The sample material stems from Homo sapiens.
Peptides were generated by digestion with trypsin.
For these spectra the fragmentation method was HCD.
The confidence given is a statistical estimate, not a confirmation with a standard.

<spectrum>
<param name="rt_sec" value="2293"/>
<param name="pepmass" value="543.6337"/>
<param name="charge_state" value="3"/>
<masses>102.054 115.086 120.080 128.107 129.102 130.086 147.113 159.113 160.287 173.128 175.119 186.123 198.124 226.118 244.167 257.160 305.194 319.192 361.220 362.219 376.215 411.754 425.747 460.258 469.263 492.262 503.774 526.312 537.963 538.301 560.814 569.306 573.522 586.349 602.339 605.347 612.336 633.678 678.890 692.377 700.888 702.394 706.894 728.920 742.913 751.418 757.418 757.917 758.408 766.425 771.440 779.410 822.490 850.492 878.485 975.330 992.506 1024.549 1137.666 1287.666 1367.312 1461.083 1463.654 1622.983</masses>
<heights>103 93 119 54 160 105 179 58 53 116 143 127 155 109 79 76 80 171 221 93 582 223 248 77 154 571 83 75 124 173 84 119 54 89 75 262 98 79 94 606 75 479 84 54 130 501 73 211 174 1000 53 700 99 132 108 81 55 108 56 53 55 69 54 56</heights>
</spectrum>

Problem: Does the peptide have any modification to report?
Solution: Negative.

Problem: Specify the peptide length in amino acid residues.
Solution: 15 amino acid residues.

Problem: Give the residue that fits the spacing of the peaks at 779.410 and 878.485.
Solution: The two peaks differ by 99.075; this matches valine (V), residue mass 99.068.

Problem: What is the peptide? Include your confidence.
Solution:
1) PQGRVVNVSSIMSVR (confident)

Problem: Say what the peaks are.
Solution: {"y1": 175.119, "y3": 361.220, "y4": 492.262, "y5": 605.347, "y6": 692.377, "y7": 779.410, "y8": 878.485, "y9": 992.506, "y13++": 702.394, "y14++": 766.425, "b2": 226.118, "b5": 538.301, "b6++": 319.192, "b7": 751.418, "b7++": 376.215, "b8": 850.492, "b8++": 425.747, "b9++": 469.263, "b10": 1024.549, "y2-NH3": 257.160, "y14-H2O++": 757.418, "y14-NH3++": 757.917, "b9-H2O++": 460.258, "b10-H2O++": 503.774, "b11-NH3++": 560.814, "a2": 198.124, "a8": 822.490, "precursor-NH3+++": 537.963}